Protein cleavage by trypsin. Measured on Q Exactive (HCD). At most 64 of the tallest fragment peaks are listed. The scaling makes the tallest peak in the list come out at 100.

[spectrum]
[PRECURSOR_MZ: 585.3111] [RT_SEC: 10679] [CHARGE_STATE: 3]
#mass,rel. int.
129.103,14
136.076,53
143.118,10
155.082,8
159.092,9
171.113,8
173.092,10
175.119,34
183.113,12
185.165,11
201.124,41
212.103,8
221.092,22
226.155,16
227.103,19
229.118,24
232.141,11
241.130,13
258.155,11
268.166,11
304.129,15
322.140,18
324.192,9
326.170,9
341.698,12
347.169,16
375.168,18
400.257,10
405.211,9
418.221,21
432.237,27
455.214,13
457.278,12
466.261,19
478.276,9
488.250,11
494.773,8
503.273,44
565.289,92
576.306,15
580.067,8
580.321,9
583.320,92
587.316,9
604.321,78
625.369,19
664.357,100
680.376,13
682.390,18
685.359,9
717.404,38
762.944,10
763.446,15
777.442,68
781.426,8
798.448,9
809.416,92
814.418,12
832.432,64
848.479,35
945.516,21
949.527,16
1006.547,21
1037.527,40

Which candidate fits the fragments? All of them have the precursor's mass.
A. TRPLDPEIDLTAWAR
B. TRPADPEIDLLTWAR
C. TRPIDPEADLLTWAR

A.

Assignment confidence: 99%
Fragment ions: {"809.416": "b7", "583.320": "b5", "604.321": "y5", "832.432": "y7", "503.273": "y4", "1037.527": "b9", "717.404": "y6", "175.119": "y1", "432.237": "y3", "945.516": "y8", "455.214": "int(LDPE)", "680.376": "b6", "241.130": "b2-NH3", "814.418": "y7-H2O", "258.155": "b2", "405.211": "b7^2", "159.092": "imm W", "326.170": "int(PLD)", "781.426": "a7"}